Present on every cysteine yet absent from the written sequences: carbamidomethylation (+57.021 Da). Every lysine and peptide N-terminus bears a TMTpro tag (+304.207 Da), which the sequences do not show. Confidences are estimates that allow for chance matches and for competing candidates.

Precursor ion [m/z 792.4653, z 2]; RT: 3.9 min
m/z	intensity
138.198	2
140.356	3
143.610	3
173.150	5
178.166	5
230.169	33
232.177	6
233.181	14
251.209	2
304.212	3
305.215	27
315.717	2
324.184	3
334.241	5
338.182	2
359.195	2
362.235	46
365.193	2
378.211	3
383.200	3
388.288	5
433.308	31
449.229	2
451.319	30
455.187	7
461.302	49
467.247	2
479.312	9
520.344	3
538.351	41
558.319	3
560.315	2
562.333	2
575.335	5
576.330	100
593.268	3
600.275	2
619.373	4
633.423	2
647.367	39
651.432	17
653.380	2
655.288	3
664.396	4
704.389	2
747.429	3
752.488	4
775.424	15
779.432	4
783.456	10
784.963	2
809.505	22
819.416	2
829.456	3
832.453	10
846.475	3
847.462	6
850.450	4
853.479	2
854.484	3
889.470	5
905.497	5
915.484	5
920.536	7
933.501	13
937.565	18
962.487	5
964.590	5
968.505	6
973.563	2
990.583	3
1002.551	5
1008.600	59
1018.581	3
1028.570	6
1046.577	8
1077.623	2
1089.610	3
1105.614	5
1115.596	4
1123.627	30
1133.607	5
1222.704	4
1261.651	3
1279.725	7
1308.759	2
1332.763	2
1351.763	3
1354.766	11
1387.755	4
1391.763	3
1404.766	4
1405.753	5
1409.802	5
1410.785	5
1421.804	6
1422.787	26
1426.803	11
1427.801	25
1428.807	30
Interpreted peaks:
- intact tag, 305.215
- a1+, 334.241
- b1+, 362.235
- a2+, 433.308
- y1+, 451.319
- b2+, 461.302
- y2-H2O+, 520.344
- y2+, 538.351
- b3-H2O+, 558.319
- b3+, 576.330
- a4+, 619.373
- y3-H2O+, 633.423
- b4+, 647.367
- y3+, 651.432
- a5+, 747.429
- y4+, 752.488
- b5+, 775.424
- precursor-H2O++, 783.456
- y5+, 809.505
- b6+, 832.453
- a7+, 905.497
- b7-H2O+, 915.484
- y6-NH3+, 920.536
- b7+, 933.501
- y6+, 937.565
- y7-H2O+, 990.583
- y7+, 1008.600
- a8+, 1018.581
- b8-H2O+, 1028.570
- b8+, 1046.577
- y8-H2O+, 1105.614
- b9-H2O+, 1115.596
- y8+, 1123.627
- b9+, 1133.607
- y9+, 1222.704
Hits:
#1 GVDAQGTLSK [99%]
Calculated monoisotopic mass: 1582.9176 Da; Precursor error: -1.0 ppm; Bonds covered: 9 of 9; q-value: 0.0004; Species: Homo sapiens; Observed mass: 1582.916 Da

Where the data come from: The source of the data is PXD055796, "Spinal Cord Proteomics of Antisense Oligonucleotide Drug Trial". Sampled organism(s): Homo sapiens. Recorded for this sample: run type: fraction series; material: spinal cord tissue; extract: high-pH reversed-phase peptide fraction; fraction: 86. Proteolytic enzyme: trypsin. Fragmentation by HCD; spectra measured on Orbitrap Astral.